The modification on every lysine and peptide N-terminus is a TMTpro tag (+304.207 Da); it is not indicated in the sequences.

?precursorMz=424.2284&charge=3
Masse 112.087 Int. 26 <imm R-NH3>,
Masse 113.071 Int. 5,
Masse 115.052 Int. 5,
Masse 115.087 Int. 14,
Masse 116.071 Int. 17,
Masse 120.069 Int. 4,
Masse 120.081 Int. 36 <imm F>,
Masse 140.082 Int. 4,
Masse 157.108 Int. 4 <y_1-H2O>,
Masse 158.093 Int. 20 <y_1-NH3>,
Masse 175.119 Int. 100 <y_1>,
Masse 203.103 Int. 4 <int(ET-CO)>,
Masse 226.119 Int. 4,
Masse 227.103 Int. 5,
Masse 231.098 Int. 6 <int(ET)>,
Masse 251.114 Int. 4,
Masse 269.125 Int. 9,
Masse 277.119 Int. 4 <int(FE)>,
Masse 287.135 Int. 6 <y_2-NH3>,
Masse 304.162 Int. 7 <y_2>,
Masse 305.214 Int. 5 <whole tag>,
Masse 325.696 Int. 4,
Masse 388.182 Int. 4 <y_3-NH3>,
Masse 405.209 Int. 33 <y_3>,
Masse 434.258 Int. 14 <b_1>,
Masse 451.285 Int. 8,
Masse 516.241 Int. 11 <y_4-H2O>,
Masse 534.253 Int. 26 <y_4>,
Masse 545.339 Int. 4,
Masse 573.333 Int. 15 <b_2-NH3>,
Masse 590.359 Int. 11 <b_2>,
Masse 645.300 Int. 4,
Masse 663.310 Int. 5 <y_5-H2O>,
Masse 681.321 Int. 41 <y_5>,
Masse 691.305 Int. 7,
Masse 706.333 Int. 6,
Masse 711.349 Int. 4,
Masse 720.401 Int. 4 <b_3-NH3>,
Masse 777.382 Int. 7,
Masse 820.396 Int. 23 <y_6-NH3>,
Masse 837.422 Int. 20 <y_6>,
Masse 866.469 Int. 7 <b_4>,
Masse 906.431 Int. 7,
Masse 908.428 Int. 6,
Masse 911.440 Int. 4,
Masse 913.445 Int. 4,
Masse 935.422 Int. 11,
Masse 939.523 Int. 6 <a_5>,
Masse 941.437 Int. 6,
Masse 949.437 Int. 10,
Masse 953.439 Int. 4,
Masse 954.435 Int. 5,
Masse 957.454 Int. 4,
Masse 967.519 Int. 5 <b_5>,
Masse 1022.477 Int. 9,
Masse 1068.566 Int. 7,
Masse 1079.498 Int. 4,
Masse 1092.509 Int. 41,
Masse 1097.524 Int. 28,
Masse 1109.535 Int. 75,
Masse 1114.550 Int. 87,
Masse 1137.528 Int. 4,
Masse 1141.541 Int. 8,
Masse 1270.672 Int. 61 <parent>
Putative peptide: ERFETER (very strong, 99%)
Cleavages seen: 6 of 6
From protein: Isoform 4 of LIM domain-binding protein 3 (LDB3, O75112-4)
Measured neutral mass: 1269.663 Da
Residues the ladder does not order: none

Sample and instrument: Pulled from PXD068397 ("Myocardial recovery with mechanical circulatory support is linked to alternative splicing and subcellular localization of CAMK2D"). Origin (species): Homo sapiens. The protein sample was treated with trypsin for digestion. Note that the instrument was Q Exactive HF-X. Fragments with a clear isotope pattern were recalculated as singly charged ions.